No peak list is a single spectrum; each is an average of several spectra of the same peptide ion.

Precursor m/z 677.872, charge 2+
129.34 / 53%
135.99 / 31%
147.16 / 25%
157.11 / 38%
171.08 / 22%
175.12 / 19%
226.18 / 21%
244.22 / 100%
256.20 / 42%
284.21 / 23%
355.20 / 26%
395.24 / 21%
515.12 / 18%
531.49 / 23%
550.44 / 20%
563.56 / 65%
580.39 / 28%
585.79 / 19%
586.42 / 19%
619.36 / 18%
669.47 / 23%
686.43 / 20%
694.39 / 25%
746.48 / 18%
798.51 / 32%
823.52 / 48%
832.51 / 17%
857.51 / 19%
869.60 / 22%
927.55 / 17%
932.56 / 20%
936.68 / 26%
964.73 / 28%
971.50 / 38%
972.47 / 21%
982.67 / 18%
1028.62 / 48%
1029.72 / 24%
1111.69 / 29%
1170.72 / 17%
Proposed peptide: ALAYLHEAIEPK (99%)
Calculated monoisotopic mass: 1353.7293 Da
Fragment assignments:
129.34 / 53% [?]
135.99 / 31% [imm. Y]
147.16 / 25% [y1]
157.11 / 38% [a2]
171.08 / 22% [?]
175.12 / 19% [?]
226.18 / 21% [y2-H2O]
244.22 / 100% [y2]
256.20 / 42% [b3]
284.21 / 23% [?]
355.20 / 26% [y3-H2O]
395.24 / 21% [?]
515.12 / 18% [?]
531.49 / 23% [?]
550.44 / 20% [y9 2+]
563.56 / 65% [?]
580.39 / 28% [?]
585.79 / 19% [?]
586.42 / 19% [?]
619.36 / 18% [?]
669.47 / 23% [?]
686.43 / 20% [y6]
694.39 / 25% [?]
746.48 / 18% [?]
798.51 / 32% [b7]
823.52 / 48% [y7]
832.51 / 17% [?]
857.51 / 19% [?]
869.60 / 22% [b8]
927.55 / 17% [?]
932.56 / 20% [?]
936.68 / 26% [y8]
964.73 / 28% [?]
971.50 / 38% [?]
972.47 / 21% [?]
982.67 / 18% [b9]
1028.62 / 48% [?]
1029.72 / 24% [?]
1111.69 / 29% [b10]
1170.72 / 17% [y10]

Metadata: The sample comes from Zea mays. Spectra were acquired by HCD fragmentation. Expect fragment mass errors of up to 0.5 m/z.